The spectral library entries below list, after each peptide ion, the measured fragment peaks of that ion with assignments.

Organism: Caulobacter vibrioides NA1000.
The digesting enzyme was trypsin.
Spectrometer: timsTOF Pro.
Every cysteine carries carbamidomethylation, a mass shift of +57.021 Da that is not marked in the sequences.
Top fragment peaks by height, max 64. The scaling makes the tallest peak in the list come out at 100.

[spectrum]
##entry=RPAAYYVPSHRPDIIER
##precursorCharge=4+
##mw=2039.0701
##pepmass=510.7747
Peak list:
* 199.183 (2)
* 226.120 (3)
* 237.139 (2) b2-NH3
* 274.098 (2)
* 325.186 (2)
* 337.187 (3)
* 364.173 (3)
* 368.244 (4) a4
* 396.237 (15) b4
* 402.201 (4)
* 404.222 (5)
* 433.225 (2)
* 435.270 (2)
* 436.231 (2)
* 438.222 (4)
* 443.243 (3)
* 449.760 (3) y7²⁺
* 461.231 (3)
* 478.254 (3) int(PSHR)
* 487.286 (2)
* 504.263 (3) b13³⁺
* 504.570 (2)
* 506.932 (5)
* 512.605 (6)
* 514.281 (2)
* 515.285 (3)
* 516.266 (2)
* 517.234 (2)
* 518.286 (2) y8²⁺
* 519.296 (3)
* 530.328 (9) y4
* 531.305 (14) a5
* 553.295 (4) y9-NH3²⁺
* 559.300 (40) b5
* 559.324 (3)
* 564.317 (7)
* 579.815 (3)
* 592.827 (2)
* 601.323 (8) y10-H2O²⁺
* 628.327 (2) y5-NH3
* 635.320 (2)
* 677.348 (2)
* 679.344 (11)
* 690.338 (9) int(PSHRPD)
* 694.369 (21) a6
* 704.355 (6) b6-H2O
* 722.362 (49) b6
* 729.389 (2)
* 742.413 (9) y6
* 743.397 (2)
* 793.438 (11) a7
* 803.415 (4) b7-H2O
* 807.434 (4)
* 821.431 (8) b7
* 881.491 (3) y7-NH3
* 922.466 (9)
* 1021.533 (4)
* 1045.549 (3)
* 1106.578 (2)
* 1122.605 (19) y9
* 1202.629 (14) y10-NH3
* 1219.656 (100) y10
* 1288.704 (3)
* 1318.727 (10) y11
Chance of being right: 0.99